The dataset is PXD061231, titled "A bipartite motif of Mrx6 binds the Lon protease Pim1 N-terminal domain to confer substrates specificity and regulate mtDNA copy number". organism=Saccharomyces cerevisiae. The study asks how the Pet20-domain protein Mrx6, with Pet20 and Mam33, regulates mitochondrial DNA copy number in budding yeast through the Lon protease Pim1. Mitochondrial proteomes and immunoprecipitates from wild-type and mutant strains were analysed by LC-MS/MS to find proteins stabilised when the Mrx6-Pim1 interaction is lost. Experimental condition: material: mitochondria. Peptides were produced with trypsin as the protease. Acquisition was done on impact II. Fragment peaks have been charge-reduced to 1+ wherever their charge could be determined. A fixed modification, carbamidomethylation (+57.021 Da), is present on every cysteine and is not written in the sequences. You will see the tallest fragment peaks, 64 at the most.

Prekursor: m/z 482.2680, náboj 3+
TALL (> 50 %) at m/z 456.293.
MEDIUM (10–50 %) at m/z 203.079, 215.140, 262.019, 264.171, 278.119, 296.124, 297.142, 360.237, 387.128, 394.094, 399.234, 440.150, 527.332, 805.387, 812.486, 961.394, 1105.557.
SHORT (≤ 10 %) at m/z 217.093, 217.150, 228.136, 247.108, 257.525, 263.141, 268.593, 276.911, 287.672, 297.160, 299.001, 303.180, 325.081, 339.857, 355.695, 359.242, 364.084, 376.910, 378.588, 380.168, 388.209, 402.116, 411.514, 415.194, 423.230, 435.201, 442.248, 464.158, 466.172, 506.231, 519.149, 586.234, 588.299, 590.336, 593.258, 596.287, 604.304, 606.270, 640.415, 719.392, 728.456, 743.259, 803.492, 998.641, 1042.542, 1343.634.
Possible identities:
#1 YNINVNSIAPLAR [0.90]
Intensity explained: 29%
Bonds covered: 5 of 12
Organism: Saccharomyces cerevisiae
Measured neutral mass: 1443.782 Da
Order not fixed by the main ion series: Y1-V5, N6-S7, L11-R13
Fragment annotation: 456.293 [y4] | 527.332 [y5] | 805.387 [b7] | 264.171 [y5^2+] | 640.415 [y6] | 359.242 [y3] | 604.304 [b5] | 415.194 [NVNS internal]